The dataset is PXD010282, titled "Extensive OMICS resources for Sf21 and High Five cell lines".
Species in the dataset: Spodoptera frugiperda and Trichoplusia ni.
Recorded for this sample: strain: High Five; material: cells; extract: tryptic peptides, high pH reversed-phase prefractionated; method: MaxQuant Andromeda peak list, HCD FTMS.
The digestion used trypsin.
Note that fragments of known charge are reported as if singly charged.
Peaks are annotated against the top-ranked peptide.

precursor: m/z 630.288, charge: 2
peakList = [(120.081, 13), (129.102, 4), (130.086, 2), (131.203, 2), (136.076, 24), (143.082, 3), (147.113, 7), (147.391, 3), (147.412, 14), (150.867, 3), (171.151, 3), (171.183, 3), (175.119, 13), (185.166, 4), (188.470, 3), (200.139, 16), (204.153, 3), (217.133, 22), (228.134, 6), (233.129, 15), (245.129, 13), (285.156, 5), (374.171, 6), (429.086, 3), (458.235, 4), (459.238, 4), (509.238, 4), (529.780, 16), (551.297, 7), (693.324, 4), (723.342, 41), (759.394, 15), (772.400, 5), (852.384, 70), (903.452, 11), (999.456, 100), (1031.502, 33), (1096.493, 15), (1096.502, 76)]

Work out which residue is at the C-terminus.
It is arginine (R).

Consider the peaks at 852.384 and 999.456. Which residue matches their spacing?
They sit 147.072 apart, and that matches phenylalanine (F) (residue mass 147.068).

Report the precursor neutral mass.
In daltons, 1258.561, from (m/z − 1.00728) × 2.

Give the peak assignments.
F immonium at 120.081, Y immonium at 136.076, y1 at 175.119, int PF-CO at 217.133, a2 at 233.129, int PF at 245.129, int PFE at 374.171, y4 at 551.297, y6 at 723.342, y7 at 852.384, y8 at 999.456, y9 at 1096.502

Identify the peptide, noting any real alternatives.
YPFEGDNVYR (0.99)

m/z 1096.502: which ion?
The peak at m/z 1096.502 comes from y9, that is, the last 9 residues (PFEGDNVYR), charge 1+.

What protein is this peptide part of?
non-specific serine/threonine protein kinase (LOC118282133, A0A2H1VHV5, Spodoptera frugiperda), residues 298 to 307 (other genes whose proteins hold it: 1).

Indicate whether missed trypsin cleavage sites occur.
No missed cleavages.

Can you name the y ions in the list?
y1, y4, y6, y7, y8 and y9.